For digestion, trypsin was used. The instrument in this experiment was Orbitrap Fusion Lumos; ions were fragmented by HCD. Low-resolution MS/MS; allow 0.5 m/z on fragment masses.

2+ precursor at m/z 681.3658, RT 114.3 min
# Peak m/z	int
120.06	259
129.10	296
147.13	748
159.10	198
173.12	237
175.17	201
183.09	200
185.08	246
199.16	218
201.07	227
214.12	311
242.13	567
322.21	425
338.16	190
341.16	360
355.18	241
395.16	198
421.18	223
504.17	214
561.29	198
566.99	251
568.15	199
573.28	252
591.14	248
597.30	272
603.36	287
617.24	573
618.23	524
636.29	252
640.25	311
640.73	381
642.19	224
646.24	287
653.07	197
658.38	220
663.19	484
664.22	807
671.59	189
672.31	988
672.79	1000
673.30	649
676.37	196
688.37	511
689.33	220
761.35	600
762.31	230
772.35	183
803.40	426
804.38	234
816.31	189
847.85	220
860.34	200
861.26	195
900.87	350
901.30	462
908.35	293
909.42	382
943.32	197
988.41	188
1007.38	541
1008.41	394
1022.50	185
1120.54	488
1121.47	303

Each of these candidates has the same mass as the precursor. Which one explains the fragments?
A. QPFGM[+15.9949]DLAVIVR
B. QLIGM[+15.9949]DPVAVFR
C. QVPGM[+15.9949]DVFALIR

The peptide is QLIGM[+15.9949]DPVAVFR (B).

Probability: 99%
Assigned peaks:
- Imm-F, 120.06
- y1, 175.17
- a2, 214.12
- b2, 242.13
- y2, 322.21
- b3-NH3, 338.16
- b3, 355.18
- b4-NH3, 395.16
- y3, 421.18
- y9++, 504.17
- y5-H2O, 573.28
- y11++, 617.24
- a6, 646.24
- prec-H2O++, 672.79
- y6, 688.37
- y6 iso1, 689.33
- y7, 803.40
- y7 iso1, 804.38
- y9, 1007.38
- y9 iso1, 1008.41
- b10-H2O, 1022.50
- y10, 1120.54
- y10 iso1, 1121.47